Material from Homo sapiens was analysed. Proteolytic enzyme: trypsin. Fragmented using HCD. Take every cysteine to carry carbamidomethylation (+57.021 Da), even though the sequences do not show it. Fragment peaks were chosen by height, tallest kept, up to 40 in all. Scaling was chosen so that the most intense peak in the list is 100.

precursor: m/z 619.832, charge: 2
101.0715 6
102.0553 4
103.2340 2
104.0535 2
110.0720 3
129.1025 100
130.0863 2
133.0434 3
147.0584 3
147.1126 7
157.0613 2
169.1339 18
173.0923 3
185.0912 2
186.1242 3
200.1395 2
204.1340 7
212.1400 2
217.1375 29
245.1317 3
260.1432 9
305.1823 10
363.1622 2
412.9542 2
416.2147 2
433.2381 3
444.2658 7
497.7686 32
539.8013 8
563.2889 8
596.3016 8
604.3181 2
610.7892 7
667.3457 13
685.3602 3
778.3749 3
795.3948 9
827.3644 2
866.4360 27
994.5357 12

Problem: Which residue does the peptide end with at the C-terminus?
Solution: Lysine, written K.

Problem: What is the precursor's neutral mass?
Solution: The neutral mass is 1237.649 Da, from (m/z − 1.00728) × 2.

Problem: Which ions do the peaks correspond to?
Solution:
| m/z | ion |
|---|---|
| 101.0715 | Imm-Q |
| 104.0535 | Imm-M |
| 129.1025 | y1-H2O |
| 130.0863 | y1-NH3 |
| 147.1126 | y1 |
| 186.1242 | y2-H2O |
| 200.1395 | internal-KA |
| 204.1340 | y2 |
| 217.1375 | a2 |
| 245.1317 | b2 |
| 260.1432 | internal-MK |
| 305.1823 | y3 |
| 416.2147 | y4-NH3 |
| 433.2381 | y4 |
| 444.2658 | b4 |
| 497.7686 | y9^2 |
| 563.2889 | y10^2 |
| 596.3016 | y5 |
| 667.3457 | y6 |
| 778.3749 | y7-NH3 |
| 795.3948 | y7 |
| 866.4360 | y8 |
| 994.5357 | y9 |

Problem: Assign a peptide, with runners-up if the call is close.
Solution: {"IMKAQAYQTGK": "99%"}

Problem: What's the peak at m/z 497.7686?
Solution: The peak at m/z 497.7686 is assigned to y9^2, which represents the last 9 residues (KAQAYQTGK), charge 2+.

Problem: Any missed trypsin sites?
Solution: missed=1; after K3.

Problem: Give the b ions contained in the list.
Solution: b2 and b4.